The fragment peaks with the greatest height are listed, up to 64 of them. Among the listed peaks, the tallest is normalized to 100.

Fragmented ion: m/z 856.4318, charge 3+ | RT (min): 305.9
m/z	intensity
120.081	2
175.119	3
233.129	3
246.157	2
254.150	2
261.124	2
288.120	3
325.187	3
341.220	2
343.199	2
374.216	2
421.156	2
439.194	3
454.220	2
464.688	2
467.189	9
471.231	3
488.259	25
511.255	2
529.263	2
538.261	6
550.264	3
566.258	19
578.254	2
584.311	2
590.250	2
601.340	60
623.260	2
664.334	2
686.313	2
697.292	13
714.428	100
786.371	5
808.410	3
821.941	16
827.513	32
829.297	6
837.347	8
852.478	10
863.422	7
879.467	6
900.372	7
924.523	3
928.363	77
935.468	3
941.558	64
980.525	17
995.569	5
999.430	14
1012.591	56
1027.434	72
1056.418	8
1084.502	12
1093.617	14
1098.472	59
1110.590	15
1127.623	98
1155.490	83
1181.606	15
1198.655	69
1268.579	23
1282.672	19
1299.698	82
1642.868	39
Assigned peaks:
y1	175.119
y2	246.157
y3	374.216
y4	488.259
y5	601.340
y6	714.428
y7	827.513
y8	941.558
y9	1012.591
y10	1127.623
y11	1198.655
y12	1299.698
b4	467.189
b5	566.258
b6	697.292
b8	928.363
b8 2+	464.688
b9	1027.434
b10	1098.472
b11	1155.490
b11 2+	578.254
b12	1268.579
y4-NH3	471.231
y5-NH3	584.311
y8-NH3	924.523
y9-NH3	995.569
y10-NH3	1110.590
y12-NH3	1282.672
a4	439.194
a5	538.261
a8	900.372
TAD internal	288.120
NIL internal	341.220
AGLT internal	343.199
Assignment: VDDHVMC[+57.0215]AVAGLTADANILINQAR, very strong, 99%
Modified residues: carbamidomethylation on C7
Elemental formula: C107H179N33O36S2
Error: +4.0 ppm
Intensity explained: 83%
Cleavages seen: 19 of 23
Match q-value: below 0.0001
From protein: Proteasome subunit alpha type (BN1205_092100, B9PNI2)
Protein positions: 68-91
Measured neutral mass: 2566.274 Da

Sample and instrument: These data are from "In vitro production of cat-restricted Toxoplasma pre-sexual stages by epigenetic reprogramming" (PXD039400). The study covers Homo sapiens and Toxoplasma gondii RH. Recorded for this sample: strain: RH AP2XII-1 mAID / AP2XI-2 mAID; material: infected human foreskin fibroblast cells; genotype: AP2XII-1 and AP2XI-2 conditional double knockdown (auxin-inducible degron); treatment: indole-3-acetic acid (AP2 depletion); time: 48 h; medium: DMEM with 10% fetal bovine serum. The protease used was trypsin. The spectra were recorded on Q Exactive HF.